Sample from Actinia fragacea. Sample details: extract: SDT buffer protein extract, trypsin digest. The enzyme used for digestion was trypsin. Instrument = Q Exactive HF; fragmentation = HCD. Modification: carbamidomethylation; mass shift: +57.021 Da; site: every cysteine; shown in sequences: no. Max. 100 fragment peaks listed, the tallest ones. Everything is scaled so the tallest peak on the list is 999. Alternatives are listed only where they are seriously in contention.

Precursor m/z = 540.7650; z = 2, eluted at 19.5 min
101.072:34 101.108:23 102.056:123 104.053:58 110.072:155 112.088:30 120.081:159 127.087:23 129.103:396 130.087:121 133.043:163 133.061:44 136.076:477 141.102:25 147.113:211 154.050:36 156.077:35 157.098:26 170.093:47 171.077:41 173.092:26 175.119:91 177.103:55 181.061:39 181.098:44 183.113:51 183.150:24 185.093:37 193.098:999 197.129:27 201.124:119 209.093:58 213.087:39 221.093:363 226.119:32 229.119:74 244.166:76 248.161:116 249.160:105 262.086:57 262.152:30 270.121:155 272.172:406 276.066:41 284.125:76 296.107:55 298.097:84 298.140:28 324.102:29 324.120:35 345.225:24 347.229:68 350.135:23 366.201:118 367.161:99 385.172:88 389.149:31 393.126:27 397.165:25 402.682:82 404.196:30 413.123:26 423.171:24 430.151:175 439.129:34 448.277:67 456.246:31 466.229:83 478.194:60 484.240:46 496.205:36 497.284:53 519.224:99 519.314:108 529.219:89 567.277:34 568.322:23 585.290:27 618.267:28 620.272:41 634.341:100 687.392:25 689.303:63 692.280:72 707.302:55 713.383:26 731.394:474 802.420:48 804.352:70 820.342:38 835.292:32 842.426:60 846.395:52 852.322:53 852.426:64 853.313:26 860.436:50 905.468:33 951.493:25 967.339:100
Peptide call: GYEPDATVTK
Confidence: 0.99
Chemical formula: C47H73N11O18; Calculated monoisotopic mass: 1079.5135 Da; Error: +1.8 ppm; Intensity explained: 47%; Cleavages seen: 8 of 9; From protein: ornithine carbamoyltransferase (LOC116304249, A0A6P8ISF1)
Peak labels:
m/z 101.108: K immonium
m/z 102.056: E immonium
m/z 129.103: y1-H2O
m/z 130.087: y1-NH3
m/z 136.076: Y immonium
m/z 147.113: y1
m/z 193.098: a2
m/z 221.093: b2
m/z 248.161: y2
m/z 284.125: int. PDA
m/z 347.229: y3
m/z 350.135: b3
m/z 366.201: y7(2+)
m/z 385.172: int. PDAT
m/z 448.277: y4
m/z 484.240: int. PDATV
m/z 519.314: y5
m/z 585.290: int. PDATVT
m/z 634.341: y6
m/z 713.383: y7-H2O
m/z 731.394: y7
m/z 842.426: y8-H2O
m/z 860.436: y8